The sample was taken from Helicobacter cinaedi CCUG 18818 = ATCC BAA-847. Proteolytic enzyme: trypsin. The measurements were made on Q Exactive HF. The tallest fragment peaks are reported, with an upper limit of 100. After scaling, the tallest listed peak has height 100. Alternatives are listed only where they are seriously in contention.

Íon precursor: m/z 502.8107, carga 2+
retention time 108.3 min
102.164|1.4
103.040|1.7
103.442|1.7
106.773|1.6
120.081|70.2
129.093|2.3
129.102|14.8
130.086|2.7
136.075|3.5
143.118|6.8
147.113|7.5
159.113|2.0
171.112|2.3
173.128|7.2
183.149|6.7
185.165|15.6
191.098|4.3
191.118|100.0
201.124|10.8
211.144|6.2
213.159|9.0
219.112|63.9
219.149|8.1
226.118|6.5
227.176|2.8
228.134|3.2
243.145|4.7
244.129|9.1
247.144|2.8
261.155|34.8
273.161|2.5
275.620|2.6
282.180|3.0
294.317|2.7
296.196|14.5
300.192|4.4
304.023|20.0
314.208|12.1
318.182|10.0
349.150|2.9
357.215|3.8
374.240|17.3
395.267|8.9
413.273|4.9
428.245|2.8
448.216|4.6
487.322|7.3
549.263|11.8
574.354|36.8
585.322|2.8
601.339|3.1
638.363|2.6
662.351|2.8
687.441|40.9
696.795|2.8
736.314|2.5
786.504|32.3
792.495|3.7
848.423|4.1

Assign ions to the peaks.
mz,ion
147.11,y1
261.16,y2
374.24,y3
487.32,y4
574.35,y5
687.44,y6
786.50,y7
219.11,b2
318.18,b3
129.10,y1-H2O
130.09,y1-NH3
243.15,y2-H2O
244.13,y2-NH3
357.22,y3-NH3
191.12,a2
173.13,internal LS-CO
185.17,internal VL-CO
201.12,internal LS
213.16,internal VL
219.15,internal FV-CO
227.18,internal LL
228.13,internal LN
247.14,internal FV
282.18,internal VLS-H2O
296.20,internal LSL-H2O
300.19,internal VLS
314.21,internal LSL
413.27,internal VLSL
120.08,immonium F

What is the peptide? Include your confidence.
AFVLSLLNK
Probability: 0.99

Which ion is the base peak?
m/z 191.118 is labelled a2, which refers to the first 2 residues (AF), charge 1+, minus CO.